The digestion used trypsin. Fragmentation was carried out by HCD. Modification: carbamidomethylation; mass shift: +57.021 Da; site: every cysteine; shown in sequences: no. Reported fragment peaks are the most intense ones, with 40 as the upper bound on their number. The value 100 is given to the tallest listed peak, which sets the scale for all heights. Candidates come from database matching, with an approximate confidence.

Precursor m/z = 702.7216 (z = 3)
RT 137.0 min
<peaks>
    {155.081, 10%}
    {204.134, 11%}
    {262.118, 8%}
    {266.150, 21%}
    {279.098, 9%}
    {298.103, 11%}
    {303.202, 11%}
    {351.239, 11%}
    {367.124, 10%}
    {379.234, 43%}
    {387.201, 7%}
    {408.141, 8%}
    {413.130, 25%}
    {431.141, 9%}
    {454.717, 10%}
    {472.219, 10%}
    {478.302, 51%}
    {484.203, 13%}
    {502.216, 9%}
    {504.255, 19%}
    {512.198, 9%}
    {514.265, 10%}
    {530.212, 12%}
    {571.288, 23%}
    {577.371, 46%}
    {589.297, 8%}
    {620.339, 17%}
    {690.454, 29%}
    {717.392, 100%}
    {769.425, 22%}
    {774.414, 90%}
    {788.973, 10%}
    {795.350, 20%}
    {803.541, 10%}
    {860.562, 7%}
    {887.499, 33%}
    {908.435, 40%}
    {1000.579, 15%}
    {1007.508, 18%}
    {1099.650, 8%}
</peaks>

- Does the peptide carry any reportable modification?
  Nope.

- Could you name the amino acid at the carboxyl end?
  K, lysine.

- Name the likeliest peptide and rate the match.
  EADDVPPAIVVLIGPPGYVGK (99%)

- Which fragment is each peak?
  204.134 → y2
303.202 → y3
620.339 → y6
717.392 → y7
774.414 → y8
887.499 → y9
1000.579 → y10
1099.650 → y11
788.973 → y16(2+)
431.141 → b4
530.212 → b5
795.350 → b8
908.435 → b9
1007.508 → b10
298.103 → b3-18
413.130 → b4-18
512.198 → b5-18
502.216 → a5
155.081 → int GP
266.150 → int PPA
379.234 → int PPAI
478.302 → int PPAIV
514.265 → int PPGYV
571.288 → int PPGYVG
577.371 → int PPAIVV

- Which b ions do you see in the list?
  b4, b5, b8, b9 and b10.